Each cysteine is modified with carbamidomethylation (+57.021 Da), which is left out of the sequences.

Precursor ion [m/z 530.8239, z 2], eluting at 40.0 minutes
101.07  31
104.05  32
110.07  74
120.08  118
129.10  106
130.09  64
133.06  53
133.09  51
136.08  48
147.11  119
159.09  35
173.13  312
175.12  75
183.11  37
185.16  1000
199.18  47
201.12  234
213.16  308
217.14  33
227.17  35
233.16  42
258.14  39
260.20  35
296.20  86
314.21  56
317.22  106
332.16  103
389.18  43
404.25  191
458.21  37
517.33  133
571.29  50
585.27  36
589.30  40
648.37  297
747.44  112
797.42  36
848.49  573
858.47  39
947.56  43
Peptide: LVTVMLSGIK - 99%
Molecular formula: C48H89N11O13S; Calculated mass: 1059.6362 Da; Mass error: -2.8 ppm; Matched intensity: 82%; Protein: Staphylococcal nuclease domain-containing protein 1 (SND1, Q7KZF4); Residues: 218-227; Order not fixed by the main ion series: none
Fragment matches: a2 (185.16), y8 (848.49), internal VT-CO (173.13), b2 (213.16), y6 (648.37), internal VT (201.12), y4 (404.25), y5 (517.33), y1 (147.11), y7 (747.44), y3 (317.22), y1-H2O (129.10), internal TVM (332.16), b3-H2O (296.20), y1-NH3 (130.09), b3 (314.21), y9 (947.56), internal MLSG (389.18), internal LSG (258.14), internal VT-H2O (183.11), y2 (260.20), imm. M (104.05)

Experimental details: Organism of origin: Homo sapiens. Sample conditions: run type: fraction series; strain: HCCLM3; material: cells; health: hepatocellular carcinoma; method: Q Exactive, data-dependent LC-MS/MS. Note that fragmentation was by HCD.